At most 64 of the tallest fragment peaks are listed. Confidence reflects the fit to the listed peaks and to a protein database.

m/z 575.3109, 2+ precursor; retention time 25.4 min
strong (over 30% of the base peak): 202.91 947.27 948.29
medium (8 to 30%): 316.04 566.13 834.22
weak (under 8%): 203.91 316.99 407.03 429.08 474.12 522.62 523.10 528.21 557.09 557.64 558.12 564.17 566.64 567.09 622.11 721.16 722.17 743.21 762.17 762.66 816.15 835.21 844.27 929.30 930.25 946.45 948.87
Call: YAATSQVLLPS
ID confidence: 99%
Modified residues: none
Chemical formula: C52H84N12O17
Mass error: -0.4 ppm
Explained intensity: 87%
Specificity: one end was not made by the enzyme
Order not fixed by the main ion series: Y1-Q6, P10-S11
Matched peaks: 202.91 is y2 | 316.04 is y3 | 429.08 is y4 | 528.21 is y5 | 566.13 is precursor-H2O(2+) | 622.11 is b6 | 721.16 is b7 | 722.17 is b7 isotope | 834.22 is b8 | 835.21 is b8 isotope | 929.30 is b9-H2O | 947.27 is b9 | 948.29 is b9 isotope

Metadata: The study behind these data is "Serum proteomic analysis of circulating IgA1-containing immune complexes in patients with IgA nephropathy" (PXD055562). The sample comes from Homo sapiens. Peptides were generated by digestion with trypsin. Recorded with CID fragmentation (instrument: LTQ Orbitrap Velos). Fragments were measured at unit resolution, so match them within 0.5 m/z.